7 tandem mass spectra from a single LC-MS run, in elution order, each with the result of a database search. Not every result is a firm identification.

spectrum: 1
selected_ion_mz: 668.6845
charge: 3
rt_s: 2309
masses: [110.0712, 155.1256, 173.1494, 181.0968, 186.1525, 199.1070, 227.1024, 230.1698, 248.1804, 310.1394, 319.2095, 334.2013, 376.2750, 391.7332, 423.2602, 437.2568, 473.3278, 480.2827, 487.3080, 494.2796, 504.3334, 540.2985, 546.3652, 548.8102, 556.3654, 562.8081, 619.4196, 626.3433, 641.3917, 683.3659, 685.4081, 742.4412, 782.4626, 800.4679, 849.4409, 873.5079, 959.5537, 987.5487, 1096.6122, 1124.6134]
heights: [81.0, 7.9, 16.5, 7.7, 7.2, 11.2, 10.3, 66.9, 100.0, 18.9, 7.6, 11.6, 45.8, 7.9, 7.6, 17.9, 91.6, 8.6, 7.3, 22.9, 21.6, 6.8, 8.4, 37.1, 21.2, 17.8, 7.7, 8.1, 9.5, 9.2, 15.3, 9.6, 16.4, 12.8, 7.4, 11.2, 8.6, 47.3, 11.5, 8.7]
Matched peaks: 110.0712 immonium H; 230.1698 cleaved tag; 376.2750 y1; 487.3080 y2-NH3; 504.3334 y2; 626.3433 b4; 641.3917 y3; 683.3659 b5; 742.4412 y4
Match: (tmt)-THSAGTS(ph)PTITHQK(tmt)
Est. probability: 40%
Competing matches: (tmt)-THSAGT(ph)SPTITHQK(tmt), 35%; (tmt)-THSAGTSPT(ph)ITHQK(tmt), 10%
Too few site-determining ions to place the modification firmly.
Protein's organism: Homo sapiens

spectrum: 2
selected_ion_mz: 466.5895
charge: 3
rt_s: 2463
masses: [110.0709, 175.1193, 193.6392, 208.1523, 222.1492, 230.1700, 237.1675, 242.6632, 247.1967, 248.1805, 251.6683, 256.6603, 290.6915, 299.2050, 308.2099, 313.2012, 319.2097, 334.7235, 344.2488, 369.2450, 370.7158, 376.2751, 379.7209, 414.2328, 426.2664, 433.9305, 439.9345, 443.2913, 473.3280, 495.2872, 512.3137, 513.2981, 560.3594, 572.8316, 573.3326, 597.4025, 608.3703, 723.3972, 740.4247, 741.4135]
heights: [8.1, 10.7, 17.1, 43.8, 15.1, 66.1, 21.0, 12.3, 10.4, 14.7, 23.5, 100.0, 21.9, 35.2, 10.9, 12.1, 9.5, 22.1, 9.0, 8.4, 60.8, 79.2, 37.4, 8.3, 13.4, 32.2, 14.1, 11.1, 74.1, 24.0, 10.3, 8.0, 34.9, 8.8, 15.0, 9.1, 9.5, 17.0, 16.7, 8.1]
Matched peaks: 193.6392 b1²⁺; 222.1492 b2²⁺; 230.1700 cleaved tag; 237.1675 y2²⁺; 256.6603 b3-H3PO4²⁺; 313.2012 b4-H3PO4²⁺; 370.7158 b5-H3PO4²⁺; 376.2751 y1; 414.2328 b6-H3PO4²⁺; 426.2664 b2-NH3; 433.9305 prec-H3PO4³⁺; 443.2913 b2; 473.3280 y2; 512.3137 b3-H3PO4; 560.3594 y3; 740.4247 b5-H3PO4
Match: (tmt)-RGS(ph)IDSPK(tmt)
Est. probability: 99%
Formula: C51[13C]8H103N14[15N]2O20P | Theoretical neutral mass: 1396.7481 Da | Bonds covered: 5 of 7 | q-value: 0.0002 | Protein's organism: Homo sapiens | Order taken from the database: S3-D5

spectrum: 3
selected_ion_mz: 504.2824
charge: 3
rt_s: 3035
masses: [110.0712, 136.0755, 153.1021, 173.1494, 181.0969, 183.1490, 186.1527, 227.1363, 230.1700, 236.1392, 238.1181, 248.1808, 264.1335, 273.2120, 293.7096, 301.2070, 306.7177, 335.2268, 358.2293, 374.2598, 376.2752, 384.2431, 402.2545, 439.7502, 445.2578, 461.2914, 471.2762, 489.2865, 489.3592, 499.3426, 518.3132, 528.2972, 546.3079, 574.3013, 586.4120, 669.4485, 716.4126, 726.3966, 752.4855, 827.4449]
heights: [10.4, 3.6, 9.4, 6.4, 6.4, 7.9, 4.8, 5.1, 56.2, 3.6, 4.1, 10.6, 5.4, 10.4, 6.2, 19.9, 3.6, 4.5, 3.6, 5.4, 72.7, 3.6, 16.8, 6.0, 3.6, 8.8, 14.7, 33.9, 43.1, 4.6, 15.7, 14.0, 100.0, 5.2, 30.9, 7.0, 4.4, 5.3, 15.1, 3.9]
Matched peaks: 230.1700 cleaved tag; 273.2120 a1; 293.7096 y3²⁺; 301.2070 b1; 335.2268 y4-H3PO4²⁺; 374.2598 a2; 376.2752 y1; 384.2431 b2-H2O; 402.2545 b2; 461.2914 a3; 471.2762 b3-H2O; 489.2865 b3; 489.3592 y2; 518.3132 a4; 528.2972 b4-H2O; 546.3079 b4; 586.4120 y3; 669.4485 y4-H3PO4; 726.3966 b6-H2O; 827.4449 b7-H3PO4
Match: (tmt)-ATSGPTT(ph)PLK(tmt)
Est. probability: 95%
Formula: C58[13C]8H114N13[15N]2O22P | Theoretical neutral mass: 1509.8210 Da | Bonds covered: 7 of 9 | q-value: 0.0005 | Protein's organism: Homo sapiens | Order taken from the database: P5-T7

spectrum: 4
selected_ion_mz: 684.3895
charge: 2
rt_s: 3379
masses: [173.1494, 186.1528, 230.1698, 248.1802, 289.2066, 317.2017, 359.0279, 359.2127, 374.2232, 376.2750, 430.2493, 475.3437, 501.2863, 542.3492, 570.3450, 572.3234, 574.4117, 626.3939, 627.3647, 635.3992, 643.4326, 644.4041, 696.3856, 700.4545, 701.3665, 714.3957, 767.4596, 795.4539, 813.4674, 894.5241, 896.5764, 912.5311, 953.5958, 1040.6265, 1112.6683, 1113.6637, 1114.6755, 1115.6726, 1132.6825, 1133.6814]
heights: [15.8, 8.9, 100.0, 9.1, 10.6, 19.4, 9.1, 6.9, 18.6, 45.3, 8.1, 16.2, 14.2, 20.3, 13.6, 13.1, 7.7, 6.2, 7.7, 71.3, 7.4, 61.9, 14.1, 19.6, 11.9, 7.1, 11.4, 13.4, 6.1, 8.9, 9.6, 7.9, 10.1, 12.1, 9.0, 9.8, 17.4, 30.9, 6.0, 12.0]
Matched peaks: 230.1698 cleaved tag; 289.2066 a1; 317.2017 b1; 374.2232 b2; 376.2750 y1; 475.3437 y2; 542.3492 a4; 570.3450 b4; 574.4117 y3; 627.3647 b5; 635.3992 prec-H3PO4²⁺; 643.4326 y4-H3PO4; 696.3856 b6-H3PO4; 700.4545 y5-H3PO4; 795.4539 b7-H3PO4; 894.5241 b8-H3PO4; 896.5764 y7-H3PO4; 953.5958 y8-H3PO4
Match: (tmt)-SGPVGS(ph)VVK(tmt)
Est. probability: 99%
Formula: C52[13C]8H105N12[15N]2O19P | Theoretical neutral mass: 1366.7627 Da | Bonds covered: 7 of 8 | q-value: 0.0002 | Protein's organism: Homo sapiens | Order taken from the database: P3-V4

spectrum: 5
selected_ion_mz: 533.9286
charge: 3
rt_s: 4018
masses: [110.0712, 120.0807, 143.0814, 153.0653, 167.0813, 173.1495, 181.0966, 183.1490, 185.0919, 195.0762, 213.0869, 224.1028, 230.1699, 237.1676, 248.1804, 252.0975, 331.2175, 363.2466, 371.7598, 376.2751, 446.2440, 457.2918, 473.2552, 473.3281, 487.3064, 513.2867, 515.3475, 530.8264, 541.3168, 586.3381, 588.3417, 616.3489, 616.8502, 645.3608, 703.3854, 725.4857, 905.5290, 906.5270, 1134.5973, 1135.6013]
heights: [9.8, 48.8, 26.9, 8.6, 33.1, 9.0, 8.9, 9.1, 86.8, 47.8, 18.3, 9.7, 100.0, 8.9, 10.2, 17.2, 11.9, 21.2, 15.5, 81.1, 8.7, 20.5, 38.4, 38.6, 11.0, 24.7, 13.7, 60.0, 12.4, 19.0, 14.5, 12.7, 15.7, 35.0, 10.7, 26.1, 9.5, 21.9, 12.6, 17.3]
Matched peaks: 120.0807 immonium F; 213.0869 b2-H3PO4; 230.1699 cleaved tag; 363.2466 y4-NH3²⁺; 371.7598 y4²⁺; 376.2751 y1; 457.2918 y6²⁺; 515.3475 y2-NH3; 530.8264 y7²⁺; 588.3417 y8²⁺; 616.8502 y9²⁺; 645.3608 y10²⁺; 725.4857 y4-NH3
Match: (ac)-S(ph)TGGDFGNPLRK(tmt)
Est. probability: 85%
Competing matches: (ac)-ST(ph)GGDFGNPLRK(tmt), 15%
Too few site-determining ions to place the modification firmly.
Formula: C63[13C]4H108N18[15N]O24P | Theoretical neutral mass: 1598.7657 Da | Bonds covered: 7 of 11 | Protein's organism: Homo sapiens | Order taken from the database: S1-T2, G7-N8, P9-R11

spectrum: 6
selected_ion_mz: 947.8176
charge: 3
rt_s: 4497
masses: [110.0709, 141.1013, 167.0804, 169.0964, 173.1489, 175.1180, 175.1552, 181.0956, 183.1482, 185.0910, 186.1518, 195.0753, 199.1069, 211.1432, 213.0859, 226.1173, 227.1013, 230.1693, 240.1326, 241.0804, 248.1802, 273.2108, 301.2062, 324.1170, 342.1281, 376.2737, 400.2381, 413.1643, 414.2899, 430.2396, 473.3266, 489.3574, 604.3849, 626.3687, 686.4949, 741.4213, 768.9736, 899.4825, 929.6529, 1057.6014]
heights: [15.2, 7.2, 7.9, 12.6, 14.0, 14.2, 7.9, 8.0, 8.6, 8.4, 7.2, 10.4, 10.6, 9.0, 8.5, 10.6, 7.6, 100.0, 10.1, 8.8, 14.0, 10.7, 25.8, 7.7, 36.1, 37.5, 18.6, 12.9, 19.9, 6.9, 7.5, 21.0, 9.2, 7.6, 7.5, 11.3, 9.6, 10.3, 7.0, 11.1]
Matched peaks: 230.1693 cleaved tag; 376.2737 y1; 400.2381 b2-H3PO4; 489.3574 y2; 604.3849 y3; 1057.6014 y7
Match: (tmt)-TS(ph)PLK(tmt)DNPS(ph)PEPQLDDIK(tmt)
Est. probability: 75%
Competing matches: (tmt)-T(ph)SPLK(tmt)DNPS(ph)PEPQLDDIK(tmt), 10%
Too few site-determining ions to place the modification firmly.
Protein's organism: Homo sapiens

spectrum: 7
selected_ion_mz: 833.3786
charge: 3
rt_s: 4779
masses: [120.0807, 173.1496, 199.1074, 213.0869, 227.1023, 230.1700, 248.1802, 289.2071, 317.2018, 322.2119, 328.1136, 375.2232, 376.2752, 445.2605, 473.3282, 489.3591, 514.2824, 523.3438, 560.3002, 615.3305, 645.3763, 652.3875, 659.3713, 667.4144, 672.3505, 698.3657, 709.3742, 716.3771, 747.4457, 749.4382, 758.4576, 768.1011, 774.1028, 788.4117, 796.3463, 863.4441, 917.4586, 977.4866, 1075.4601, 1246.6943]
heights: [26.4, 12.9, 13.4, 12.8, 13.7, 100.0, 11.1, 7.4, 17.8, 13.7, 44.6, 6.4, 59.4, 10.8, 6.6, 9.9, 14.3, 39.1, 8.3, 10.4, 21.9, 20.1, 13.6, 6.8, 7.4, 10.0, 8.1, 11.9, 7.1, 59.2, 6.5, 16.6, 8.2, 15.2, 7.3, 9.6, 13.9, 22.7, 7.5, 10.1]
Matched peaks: 120.0807 immonium F; 199.1074 internal EP-CO; 213.0869 internal PD; 227.1023 internal EP; 230.1700 cleaved tag; 289.2071 a1; 317.2018 b1; 328.1136 internal PDD; 375.2232 y4²⁺; 376.2752 y1; 445.2605 b2; 514.2824 b3-H3PO4; 523.3438 y2; 615.3305 b4-H3PO4; 652.3875 y3; 716.3771 b5-H3PO4; 749.4382 y4; 796.3463 b5-H2O; 863.4441 b6-H3PO4; 977.4866 b7-H3PO4; 1075.4601 b7
Match: (tmt)-SQS(ph)TTFNPDDMSEPEFK(tmt)
Est. probability: 80%
Competing matches: (tmt)-SQST(ph)TFNPDDMSEPEFK(tmt), 10%; (tmt)-SQSTT(ph)FNPDDMSEPEFK(tmt), 5%
Too few site-determining ions to place the modification firmly.
Protein's organism: Homo sapiens

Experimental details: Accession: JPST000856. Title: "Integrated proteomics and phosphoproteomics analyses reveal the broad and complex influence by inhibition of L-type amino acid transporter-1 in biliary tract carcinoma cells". The biological material was derived from Homo sapiens. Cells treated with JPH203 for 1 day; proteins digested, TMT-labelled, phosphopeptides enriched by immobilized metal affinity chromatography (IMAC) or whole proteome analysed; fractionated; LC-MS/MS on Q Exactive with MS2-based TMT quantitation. The peptides come from proteins digested with trypsin. Note that the instrument was Q Exactive.